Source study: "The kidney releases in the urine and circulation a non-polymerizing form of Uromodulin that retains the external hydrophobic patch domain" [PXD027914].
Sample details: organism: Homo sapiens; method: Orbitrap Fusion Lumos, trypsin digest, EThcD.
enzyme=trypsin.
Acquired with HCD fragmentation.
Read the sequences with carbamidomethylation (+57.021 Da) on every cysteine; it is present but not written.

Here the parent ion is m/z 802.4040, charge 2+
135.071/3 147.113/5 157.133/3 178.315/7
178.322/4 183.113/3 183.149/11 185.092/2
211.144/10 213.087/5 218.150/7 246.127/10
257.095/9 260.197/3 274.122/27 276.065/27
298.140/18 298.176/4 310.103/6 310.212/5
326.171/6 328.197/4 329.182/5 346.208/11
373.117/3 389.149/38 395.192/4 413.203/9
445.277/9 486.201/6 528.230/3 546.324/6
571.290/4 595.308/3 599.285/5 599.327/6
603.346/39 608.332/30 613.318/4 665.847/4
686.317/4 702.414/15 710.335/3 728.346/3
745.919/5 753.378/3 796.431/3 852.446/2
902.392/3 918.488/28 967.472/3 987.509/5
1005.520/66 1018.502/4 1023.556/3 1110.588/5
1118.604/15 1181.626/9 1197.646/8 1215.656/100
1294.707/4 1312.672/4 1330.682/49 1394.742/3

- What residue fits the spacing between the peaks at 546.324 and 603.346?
  Observed 57.022, residue mass 57.021, matched to glycine (G).

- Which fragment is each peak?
  147.113 y1 | 185.092 DP-CO internal | 213.087 DP internal | 218.150 y2 | 246.127 a2 | 274.122 b2 | 276.065 CD internal | 298.176 PLS internal | 326.171 DPL internal | 328.197 y3-H2O | 329.182 y3-NH3 | 346.208 y3 | 373.117 CDP internal | 389.149 b3 | 413.203 DPLS internal | 445.277 y4 | 486.201 b4 | 546.324 y5 | 571.290 a5 | 599.285 b5 | 599.327 y12-H2O 2+ | 603.346 y6 | 608.332 y12 2+ | 613.318 PLSDTV internal | 665.847 y13 2+ | 686.317 b6 | 702.414 y7 | 902.392 b8 | 918.488 y9 | 987.509 y10-H2O | 1005.520 y10 | 1118.604 y11 | 1197.646 y12-H2O | 1215.656 y12 | 1312.672 y13-H2O | 1330.682 y13

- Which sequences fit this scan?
  LCDPLSDTVGTVQAK, probability 99%
Probable co-eluting peptide: IPVIASGGIHNLGDIK, charge 2, m/z 802.46; its peaks: 211.144 b2 | 260.197 y2 | 310.212 b3 | 796.431 y7 | 1023.556 y10 | 1110.588 y11 | 1181.626 y12 | 1294.707 y13